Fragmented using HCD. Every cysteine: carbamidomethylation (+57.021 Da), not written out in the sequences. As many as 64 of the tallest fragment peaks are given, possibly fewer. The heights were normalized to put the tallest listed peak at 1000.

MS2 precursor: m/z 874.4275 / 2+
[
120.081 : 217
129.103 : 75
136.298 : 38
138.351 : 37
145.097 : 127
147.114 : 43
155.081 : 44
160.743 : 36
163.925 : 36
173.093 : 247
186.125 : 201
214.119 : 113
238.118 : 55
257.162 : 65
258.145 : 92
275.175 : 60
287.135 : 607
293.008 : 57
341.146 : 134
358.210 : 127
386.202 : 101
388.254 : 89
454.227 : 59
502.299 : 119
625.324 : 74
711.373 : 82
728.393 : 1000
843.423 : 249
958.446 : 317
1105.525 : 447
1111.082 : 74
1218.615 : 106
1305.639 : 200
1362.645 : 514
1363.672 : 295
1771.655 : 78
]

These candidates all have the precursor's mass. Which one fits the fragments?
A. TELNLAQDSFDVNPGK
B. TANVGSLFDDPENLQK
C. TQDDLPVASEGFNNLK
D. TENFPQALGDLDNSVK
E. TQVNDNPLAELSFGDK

The answer is B.

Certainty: 99%
Labelled peaks: 147.114 (y1); 275.175 (y2); 388.254 (y3); 502.299 (y4); 728.393 (y6); 843.423 (y7); 958.446 (y8); 1105.525 (y9); 1218.615 (y10); 1305.639 (y11); 1362.645 (y12); 173.093 (b2); 287.135 (b3); 386.202 (b4); 129.103 (y1-H2O); 257.162 (y2-H2O); 258.145 (y2-NH3); 711.373 (y6-NH3); 155.081 (b2-H2O); 625.324 (b7-H2O); 145.097 (a2); 358.210 (a4); 186.125 (int NV-CO); 214.119 (int NV); 341.146 (int PEN); 120.081 (immonium F)